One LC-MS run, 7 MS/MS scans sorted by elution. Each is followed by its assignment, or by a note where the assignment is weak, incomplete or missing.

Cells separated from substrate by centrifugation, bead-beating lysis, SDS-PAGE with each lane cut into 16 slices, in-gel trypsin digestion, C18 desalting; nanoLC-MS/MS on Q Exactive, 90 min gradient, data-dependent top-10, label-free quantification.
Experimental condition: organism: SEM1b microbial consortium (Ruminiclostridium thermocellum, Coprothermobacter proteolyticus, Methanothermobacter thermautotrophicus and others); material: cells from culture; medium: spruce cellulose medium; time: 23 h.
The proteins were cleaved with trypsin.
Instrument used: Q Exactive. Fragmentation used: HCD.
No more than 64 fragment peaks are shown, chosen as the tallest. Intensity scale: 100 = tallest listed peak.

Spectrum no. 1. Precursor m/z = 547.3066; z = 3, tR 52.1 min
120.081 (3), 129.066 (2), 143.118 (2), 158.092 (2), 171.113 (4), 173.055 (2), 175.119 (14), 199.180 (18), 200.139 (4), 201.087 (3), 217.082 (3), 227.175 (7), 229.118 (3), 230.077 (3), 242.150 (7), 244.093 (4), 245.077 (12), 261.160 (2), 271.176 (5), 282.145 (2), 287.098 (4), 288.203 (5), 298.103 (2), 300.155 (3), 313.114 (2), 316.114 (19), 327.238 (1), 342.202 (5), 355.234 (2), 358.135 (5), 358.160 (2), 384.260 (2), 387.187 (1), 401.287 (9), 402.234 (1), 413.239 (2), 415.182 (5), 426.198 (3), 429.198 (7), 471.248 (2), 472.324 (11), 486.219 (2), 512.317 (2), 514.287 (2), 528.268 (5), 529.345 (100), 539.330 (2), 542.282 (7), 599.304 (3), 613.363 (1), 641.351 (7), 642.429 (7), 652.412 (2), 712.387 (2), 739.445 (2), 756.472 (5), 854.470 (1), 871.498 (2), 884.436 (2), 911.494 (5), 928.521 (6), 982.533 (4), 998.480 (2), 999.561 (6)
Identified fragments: 175.119 [y1+ +R] | 288.203 [y2+ +L] | 401.287 [y3+ +L] | 472.324 [y4+ +A] | 529.345 [y5+ +G] | 642.429 [y6+ +I] | 756.472 [y7+ +N] | 871.498 [y8+ +D] | 928.521 [y9+ +G] | 999.561 [y10+ +A] | 227.175 [b2+ +LL] | 342.202 [b3+ +D] | 471.248 [b4+ +Q(+0.98)] | 542.282 [b5+ +A] | 641.351 [b6+ +V] | 712.387 [b7+ +A] | 884.436 [b9+ +GD] | 998.480 [b10+ +N] | 158.092 [y1-NH3+] | 271.176 [y2-NH3+] | 384.260 [y3-NH3+] | 512.317 [y5-NH3+] | 739.445 [y7-NH3+] | 854.470 [y8-NH3+] | 911.494 [y9-NH3+] | 982.533 [y10-NH3+] | 199.180 [a2+] | 514.287 [a5+] | 129.066 [internal AG] | 143.118 [internal AV-CO] | 171.113 [internal AV] | 173.055 [internal GD] | 201.087 [internal Q(+0.98)A] | 217.082 [internal DQ(+0.98)-CO] | 229.118 [internal LD] | 230.077 [internal DN] | 242.150 [internal AVA] | 244.093 [internal AGD] | 245.077 [internal DQ(+0.98)] | 287.098 [internal GDN] | 300.155 [internal Q(+0.98)AV] | 316.114 [internal DQ(+0.98)A] | 355.234 [internal IGAL] | 358.135 [internal AGDN] | 358.160 [internal LDQ(+0.98)] | 415.182 [internal DQ(+0.98)AV] | 429.198 [internal LDQ(+0.98)A]
Interpretation: LLDQ(+0.98)AVAGDNIGALLR - 99%
Protein: Elongation factor Tu (tuf, A3DJ00)

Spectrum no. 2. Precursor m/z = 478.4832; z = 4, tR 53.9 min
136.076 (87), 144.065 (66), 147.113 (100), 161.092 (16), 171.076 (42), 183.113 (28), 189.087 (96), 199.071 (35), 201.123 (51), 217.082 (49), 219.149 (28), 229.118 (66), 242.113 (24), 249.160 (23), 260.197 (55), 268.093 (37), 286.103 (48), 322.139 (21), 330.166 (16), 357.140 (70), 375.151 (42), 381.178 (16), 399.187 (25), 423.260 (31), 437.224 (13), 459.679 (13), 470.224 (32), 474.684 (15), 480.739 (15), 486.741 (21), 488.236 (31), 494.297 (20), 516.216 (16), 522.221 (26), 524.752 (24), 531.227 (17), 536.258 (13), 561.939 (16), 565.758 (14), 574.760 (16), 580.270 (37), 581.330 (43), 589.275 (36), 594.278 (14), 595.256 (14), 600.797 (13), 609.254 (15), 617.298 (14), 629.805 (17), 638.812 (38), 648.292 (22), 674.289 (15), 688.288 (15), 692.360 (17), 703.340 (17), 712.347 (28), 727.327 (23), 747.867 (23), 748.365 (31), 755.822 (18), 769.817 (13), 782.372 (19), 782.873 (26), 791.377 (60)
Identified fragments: 147.113 [y1+ +K] | 260.197 [y2+ +I] | 423.260 [y3+ +Y] | 494.297 [y4+ +A] | 581.330 [y5+ +S] | 589.275 [y10++] | 638.812 [y11++ +V] | 712.347 [y12++ +F] | 747.867 [y13++ +A] | 791.377 [y14++ +S] | 229.118 [b2+ +ID] | 330.166 [b3+ +T] | 488.236 [b5+ +SA] | 692.360 [y6-NH3+] | 580.270 [y10-H2O++] | 629.805 [y11-H2O++] | 703.340 [y12-H2O++] | 782.372 [y14-H2O++] | 399.187 [b4-H2O+] | 470.224 [b5-H2O+] | 617.298 [b6-H2O+] | 201.123 [a2+] | 161.092 [internal TS-CO] | 171.076 [internal TS-H2O] | 189.087 [internal TS] | 199.071 [internal DT-H2O] | 217.082 [internal DT] | 322.139 [internal SAY] | 375.151 [internal DTSA] | 136.076 [Imm-Y] | 748.365 [y13++ 13C] | 782.873 [y14-H2O++ 13C]
Interpretation: IDTSAFVESTLQSAYIK plus a calcium ion in place of two protons (+37.947 Da), site not determined - 90%
Protein: Extracellular solute-binding protein family 1 (Cthe_1020, A3DE73)

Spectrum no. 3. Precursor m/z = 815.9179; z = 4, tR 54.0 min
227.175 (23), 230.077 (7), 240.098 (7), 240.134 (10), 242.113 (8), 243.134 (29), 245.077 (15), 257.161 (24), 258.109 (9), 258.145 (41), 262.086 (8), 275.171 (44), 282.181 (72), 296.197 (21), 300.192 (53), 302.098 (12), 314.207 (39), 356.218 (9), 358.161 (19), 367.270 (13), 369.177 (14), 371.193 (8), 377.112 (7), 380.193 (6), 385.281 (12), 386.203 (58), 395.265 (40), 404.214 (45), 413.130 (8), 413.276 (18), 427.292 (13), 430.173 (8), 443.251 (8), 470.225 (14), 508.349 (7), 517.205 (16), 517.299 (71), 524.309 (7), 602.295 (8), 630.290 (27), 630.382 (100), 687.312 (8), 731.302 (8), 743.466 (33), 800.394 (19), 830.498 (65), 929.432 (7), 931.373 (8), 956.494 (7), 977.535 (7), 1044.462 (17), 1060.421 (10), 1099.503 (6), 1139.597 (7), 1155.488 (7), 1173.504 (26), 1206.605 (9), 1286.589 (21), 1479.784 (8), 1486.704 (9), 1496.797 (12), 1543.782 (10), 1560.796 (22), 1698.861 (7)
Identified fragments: 275.171 [y2+ +QK] | 404.214 [y3+ +E] | 517.299 [y4+ +I] | 630.382 [y5+ +I] | 743.466 [y6+ +I] | 830.498 [y7+ +S] | 977.535 [y8+ +M(+15.99)] | 1206.605 [y10+ +DN] | 1560.796 [y14+] | 300.192 [b3+ +VLS] | 413.276 [b4+ +I] | 956.494 [b9+] | 1698.861 [b15+] | 257.161 [y2-H2O+] | 258.145 [y2-NH3+] | 386.203 [y3-H2O+] | 1496.797 [y14-CH4SO+] | 282.181 [b3-H2O+] | 395.265 [b4-H2O+] | 508.349 [b5-H2O+] | 385.281 [a4+] | 227.175 [internal IL] | 230.077 [internal DN] | 240.098 [internal EQ-H2O] | 242.113 [internal PSG] | 243.134 [internal LE] | 245.077 [internal ED] | 258.109 [internal EQ] | 262.086 [internal NM(+15.99)] | 296.197 [internal LSI-H2O] | 302.098 [internal DEG] | 314.207 [internal LSI] | 356.218 [internal ILE] | 358.161 [internal LED] | 371.193 [internal IEQ] | 377.112 [internal DNM(+15.99)] | 380.193 [internal EHI] | 427.292 [internal LSIL] | 430.173 [internal YEH] | 443.251 [internal SILE] | 470.225 [internal PSGID] | 517.205 [internal SYEH]
Interpretation: VLSILEDEGLSYEHIPSGIDNM(+15.99)SIIIEQK selected as M+2 - 90%
Protein: Aspartokinase (Cthe_1375, A3DF78)

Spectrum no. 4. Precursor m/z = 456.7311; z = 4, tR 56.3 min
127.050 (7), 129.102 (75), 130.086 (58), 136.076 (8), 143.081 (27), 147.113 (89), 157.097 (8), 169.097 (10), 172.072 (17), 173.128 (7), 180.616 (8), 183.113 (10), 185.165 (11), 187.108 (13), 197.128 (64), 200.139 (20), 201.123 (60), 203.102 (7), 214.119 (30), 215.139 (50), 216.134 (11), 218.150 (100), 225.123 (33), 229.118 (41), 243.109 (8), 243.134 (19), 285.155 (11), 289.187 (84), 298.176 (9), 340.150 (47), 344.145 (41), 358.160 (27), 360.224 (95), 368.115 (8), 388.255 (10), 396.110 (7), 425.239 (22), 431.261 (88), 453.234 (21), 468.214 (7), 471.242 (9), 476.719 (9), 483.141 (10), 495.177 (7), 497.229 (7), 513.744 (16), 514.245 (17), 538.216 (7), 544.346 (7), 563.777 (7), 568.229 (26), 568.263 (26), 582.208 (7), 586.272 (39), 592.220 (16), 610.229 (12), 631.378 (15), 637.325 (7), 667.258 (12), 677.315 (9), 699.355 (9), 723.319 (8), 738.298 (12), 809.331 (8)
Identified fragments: 147.113 [y1+ +K] | 218.150 [y2+ +A] | 289.187 [y3+ +A] | 360.224 [y4+ +A] | 180.616 [y4++] | 431.261 [y5+ +A] | 216.134 [y5++] | 544.346 [y6+ +I] | 631.378 [y7+ +S] | 513.744 [y11++] | 243.134 [b2+ +EL] | 358.160 [b3+ +D] | 471.242 [b4+ +L] | 586.272 [b5+ +D] | 699.355 [b6+ +I] | 129.102 [y1-H2O+] | 130.086 [y1-NH3+] | 200.139 [y2-H2O+] | 201.123 [y2-NH3+] | 476.719 [y10-NH3++] | 225.123 [b2-H2O+] | 340.150 [b3-H2O+] | 453.234 [b4-H2O+] | 568.263 [b5-H2O+] | 215.139 [a2+] | 143.081 [internal AA] | 157.097 [internal VG] | 172.072 [internal GN] | 214.119 [internal AAA] | 229.118 [internal LD] | 243.109 [internal GNA] | 285.155 [internal AAAA] | 344.145 [internal DLD] | 396.110 [internal GNAE(+23.96)] | 514.245 [y11++ 13C]
Interpretation: ELDLDIVGNAESIAAAAK plus an aluminium ion in place of three protons (+23.958 Da), site not determined - 90%
Protein: Methyl-coenzyme M reductase I subunit beta (mcrB, O27236)

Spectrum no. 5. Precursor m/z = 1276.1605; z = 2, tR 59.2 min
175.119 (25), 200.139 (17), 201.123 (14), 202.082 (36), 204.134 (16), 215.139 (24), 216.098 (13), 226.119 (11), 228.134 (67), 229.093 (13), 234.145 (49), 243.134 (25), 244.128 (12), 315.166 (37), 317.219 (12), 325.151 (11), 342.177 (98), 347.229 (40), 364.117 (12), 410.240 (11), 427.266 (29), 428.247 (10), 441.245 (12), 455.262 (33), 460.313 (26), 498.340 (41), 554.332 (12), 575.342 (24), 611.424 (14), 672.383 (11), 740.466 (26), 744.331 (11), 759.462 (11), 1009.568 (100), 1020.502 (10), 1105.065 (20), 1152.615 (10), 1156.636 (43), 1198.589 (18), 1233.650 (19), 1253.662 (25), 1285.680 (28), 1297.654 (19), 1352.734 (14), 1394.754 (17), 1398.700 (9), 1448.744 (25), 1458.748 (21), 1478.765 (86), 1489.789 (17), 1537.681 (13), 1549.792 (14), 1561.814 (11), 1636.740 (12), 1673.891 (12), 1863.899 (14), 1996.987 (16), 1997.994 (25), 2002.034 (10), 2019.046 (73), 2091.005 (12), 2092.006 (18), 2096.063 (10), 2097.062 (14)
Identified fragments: 234.145 [y2+ +SK] | 347.229 [y3+ +L] | 460.313 [y4+ +I] | 575.342 [y5+ +D] | 759.462 [y7+ +AI] | 1152.615 [y10+ +YTE] | 1253.662 [y11+ +T] | 1352.734 [y12+ +V] | 1489.789 [y13+ +H] | 1996.987 [y18+] | 2096.063 [y19+ +V] | 1105.065 [y20++ +I] | 228.134 [b2+ +LN] | 342.177 [b3+ +N] | 455.262 [b4+ +I] | 554.332 [b5+ +V] | 1198.589 [b11+] | 1297.654 [b12+ +V] | 1398.700 [b13+ +T] | 2091.005 [b19+] | 325.151 [b3-NH3+] | 200.139 [a2+] | 427.266 [a4+] | 441.245 [internal NNIV] | 1997.994 [y18+ 13C] | 2092.006 [b19+ 13C] | 2097.062 [y19+ 13C]
Interpretation: LNNIVSSDFAHVTYTEAIDILSK selected as M+1 - 99%
Protein: Asparagine--tRNA ligase (asnS, A3DBI2)

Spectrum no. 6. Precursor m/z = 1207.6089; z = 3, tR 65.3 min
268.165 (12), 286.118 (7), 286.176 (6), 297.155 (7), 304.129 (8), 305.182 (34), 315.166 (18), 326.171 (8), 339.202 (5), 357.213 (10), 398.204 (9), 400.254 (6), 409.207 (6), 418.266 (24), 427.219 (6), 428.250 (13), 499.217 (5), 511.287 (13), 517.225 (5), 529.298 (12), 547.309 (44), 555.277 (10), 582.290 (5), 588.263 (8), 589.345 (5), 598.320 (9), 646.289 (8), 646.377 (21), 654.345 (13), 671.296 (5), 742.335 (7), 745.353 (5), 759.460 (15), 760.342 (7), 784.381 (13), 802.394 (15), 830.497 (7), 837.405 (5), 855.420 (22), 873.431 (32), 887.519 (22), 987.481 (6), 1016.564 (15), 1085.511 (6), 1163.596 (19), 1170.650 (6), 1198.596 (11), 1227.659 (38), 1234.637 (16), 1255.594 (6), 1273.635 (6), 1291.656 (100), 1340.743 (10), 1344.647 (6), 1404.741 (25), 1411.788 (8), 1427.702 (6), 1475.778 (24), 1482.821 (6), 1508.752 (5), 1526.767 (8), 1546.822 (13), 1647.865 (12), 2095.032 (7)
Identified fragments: 305.182 [y3+ +TGK] | 418.266 [y4+ +L] | 547.309 [y5+ +E] | 646.377 [y6+ +V] | 759.460 [y7+ +L] | 830.497 [y8+ +A] | 887.519 [y9+ +G] | 1016.564 [y10+ +E] | 2095.032 [y21+] | 286.176 [b3+ +ITA] | 357.213 [b4+ +A] | 428.250 [b5+ +A] | 529.298 [b6+ +T] | 802.394 [b9+ +SGE] | 873.431 [b10+ +A] | 1085.511 [b12+ +PD] | 1198.596 [b13+ +I] | 1427.702 [b15+ +TQ] | 1526.767 [b16+ +V] | 400.254 [y4-H2O+] | 268.165 [b3-H2O+] | 339.202 [b4-H2O+] | 511.287 [b6-H2O+] | 598.320 [b7-H2O+] | 784.381 [b9-H2O+] | 855.420 [b10-H2O+] | 1508.752 [b16-H2O+] | 315.166 [internal TAAA] | 326.171 [internal PDI] | 427.219 [internal PDIT] | 555.277 [internal PDITQ] | 654.345 [internal PDITQV]
Interpretation: ITAAATSGEAPDITQVGSTW(+31.99)TAAIGAMEGALVELTGK - 45%; alternatively ITAAATSGEAPDITQVGSTWTAAIGAM(+31.99)EGALVELTGK - 40%
Protein: Extracellular solute-binding protein family 1 (Cthe_1020, A3DE73)

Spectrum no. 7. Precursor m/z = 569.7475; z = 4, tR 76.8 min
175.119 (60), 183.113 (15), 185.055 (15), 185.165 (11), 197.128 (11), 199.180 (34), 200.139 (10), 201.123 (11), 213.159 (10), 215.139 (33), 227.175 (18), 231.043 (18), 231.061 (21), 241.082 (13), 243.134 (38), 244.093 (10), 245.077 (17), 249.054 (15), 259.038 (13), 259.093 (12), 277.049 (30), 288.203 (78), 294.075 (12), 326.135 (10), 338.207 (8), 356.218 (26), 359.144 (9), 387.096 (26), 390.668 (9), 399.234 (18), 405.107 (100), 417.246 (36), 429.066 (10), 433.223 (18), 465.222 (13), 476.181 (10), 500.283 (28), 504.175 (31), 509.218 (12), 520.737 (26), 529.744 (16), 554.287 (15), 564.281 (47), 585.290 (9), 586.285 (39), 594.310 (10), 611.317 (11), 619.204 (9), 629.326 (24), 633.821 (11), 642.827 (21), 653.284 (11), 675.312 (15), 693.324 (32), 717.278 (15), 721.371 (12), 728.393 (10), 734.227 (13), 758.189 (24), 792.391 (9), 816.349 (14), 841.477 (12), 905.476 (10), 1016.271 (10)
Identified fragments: 175.119 [y1+ +R] | 288.203 [y2+ +I] | 417.246 [y3+ +E] | 564.281 [y4+ +M(+15.99)] | 693.324 [y5+ +E] | 792.391 [y6+ +V] | 905.476 [y7+ +L] | 585.290 [y9++ +LE(+21.98)] | 529.744 [y17++++] | 399.234 [y3-H2O+] | 500.283 [y4-CH4SO+] | 629.326 [y5-CH4SO+] | 675.312 [y5-H2O+] | 728.393 [y6-CH4SO+] | 841.477 [y7-CH4SO+] | 338.207 [internal ELL-H2O] | 356.218 [internal ELL]
Interpretation: C(+57.02)DMVDDEELLELVEM(+15.99)EIR and a sodium ion in place of a proton (+21.982 Da), position not fixed by the fragments - 40%